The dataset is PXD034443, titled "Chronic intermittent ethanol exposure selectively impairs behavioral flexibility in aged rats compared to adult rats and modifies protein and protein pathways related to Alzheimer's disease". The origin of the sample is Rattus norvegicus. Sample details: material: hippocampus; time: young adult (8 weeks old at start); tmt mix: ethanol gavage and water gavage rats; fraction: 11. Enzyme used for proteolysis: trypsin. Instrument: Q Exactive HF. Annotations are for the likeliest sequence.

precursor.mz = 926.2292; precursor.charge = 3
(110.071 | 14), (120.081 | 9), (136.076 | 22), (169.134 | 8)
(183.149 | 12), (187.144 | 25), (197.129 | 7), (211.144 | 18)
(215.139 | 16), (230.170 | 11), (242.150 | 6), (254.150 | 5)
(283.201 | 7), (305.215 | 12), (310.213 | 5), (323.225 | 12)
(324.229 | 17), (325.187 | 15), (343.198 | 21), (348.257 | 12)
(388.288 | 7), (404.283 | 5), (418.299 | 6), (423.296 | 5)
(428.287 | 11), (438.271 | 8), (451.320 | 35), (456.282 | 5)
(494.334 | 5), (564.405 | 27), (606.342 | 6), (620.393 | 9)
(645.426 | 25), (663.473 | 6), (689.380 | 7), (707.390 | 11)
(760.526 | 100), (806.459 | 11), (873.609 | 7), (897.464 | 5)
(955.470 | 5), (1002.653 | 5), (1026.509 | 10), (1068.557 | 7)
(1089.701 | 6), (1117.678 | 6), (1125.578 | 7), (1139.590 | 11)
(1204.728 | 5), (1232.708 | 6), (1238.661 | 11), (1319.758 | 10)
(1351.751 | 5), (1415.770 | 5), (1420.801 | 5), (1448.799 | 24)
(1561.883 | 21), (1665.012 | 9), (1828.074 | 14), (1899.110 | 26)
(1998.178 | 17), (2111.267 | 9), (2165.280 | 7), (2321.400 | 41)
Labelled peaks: 136.076 -> imm(Y), 183.149 -> int. LP-CO, 187.144 -> a2, 197.129 -> b2-H2O, 211.144 -> int. LP, 215.139 -> b2, 242.150 -> int. LAG, 305.215 -> tag ion, 310.213 -> int. IPV, 324.229 -> int. LPL, 325.187 -> b4-H2O, 343.198 -> b4, 423.296 -> int. PLLV, 428.287 -> a5, 438.271 -> b5-H2O, 451.320 -> y1, 456.282 -> b5, 494.334 -> int. PLLVA, 564.405 -> y2, 663.473 -> y3, 760.526 -> y4, 873.609 -> y5, 1002.653 -> y6, 1117.678 -> y7, 1232.708 -> y8, 1665.012 -> y9, 1828.074 -> y10, 1899.110 -> y11, 1998.178 -> y12, 2111.267 -> y13, 2321.400 -> y15
Sequence: TLAGLPLLVAYK(tmtpro)DDEIPVLK(tmtpro)
Match confidence: confident, 99%
Modified residues: a TMTpro tag on K12 and a TMTpro tag on K20 | Error: +0.4 ppm | Cleavages seen: 16 of 19 | Measured neutral mass: 2775.666 Da